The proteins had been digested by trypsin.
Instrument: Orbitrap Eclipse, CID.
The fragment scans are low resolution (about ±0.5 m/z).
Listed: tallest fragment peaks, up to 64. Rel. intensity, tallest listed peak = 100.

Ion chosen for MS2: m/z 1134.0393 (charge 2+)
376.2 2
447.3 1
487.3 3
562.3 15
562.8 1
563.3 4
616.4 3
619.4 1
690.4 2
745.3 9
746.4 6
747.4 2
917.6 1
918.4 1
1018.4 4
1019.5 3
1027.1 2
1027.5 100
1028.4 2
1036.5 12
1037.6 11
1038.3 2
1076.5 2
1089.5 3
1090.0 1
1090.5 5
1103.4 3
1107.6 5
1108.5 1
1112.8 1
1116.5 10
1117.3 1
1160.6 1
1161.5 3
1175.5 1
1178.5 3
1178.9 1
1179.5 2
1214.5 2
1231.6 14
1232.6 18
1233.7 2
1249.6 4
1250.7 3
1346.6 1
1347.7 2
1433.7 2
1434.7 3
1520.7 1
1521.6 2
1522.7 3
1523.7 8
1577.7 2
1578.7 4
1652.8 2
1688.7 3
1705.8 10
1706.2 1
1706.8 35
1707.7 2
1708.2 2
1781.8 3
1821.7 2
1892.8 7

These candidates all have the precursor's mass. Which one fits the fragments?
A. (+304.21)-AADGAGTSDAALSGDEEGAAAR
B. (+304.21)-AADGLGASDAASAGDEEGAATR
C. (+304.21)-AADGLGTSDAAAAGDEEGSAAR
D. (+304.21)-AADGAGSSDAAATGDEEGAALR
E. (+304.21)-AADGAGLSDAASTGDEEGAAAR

Answer: D, (+304.21)-AADGAGSSDAAATGDEEGAALR. b and y ions matched to peaks: 9 for A, 5 for B, 7 for C, 24 for D and 9 for E.

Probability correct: 99%
Identified fragments:
487.3: y5
616.4: y6
745.3: y7
1231.6: y13
1577.7: y17
1705.8: y19
447.3: b2
562.3: b3
619.4: b4
690.4: b5
1036.5: b9
1107.6: b10
1178.5: b11
1249.6: b12
1522.7: b15
1688.7: y19-NH3
1090.5: b10-NH3
1161.5: b11-NH3
1232.6: b12-NH3
1108.5: b10 isotope
1233.7: b12-NH3 isotope
1250.7: b12 isotope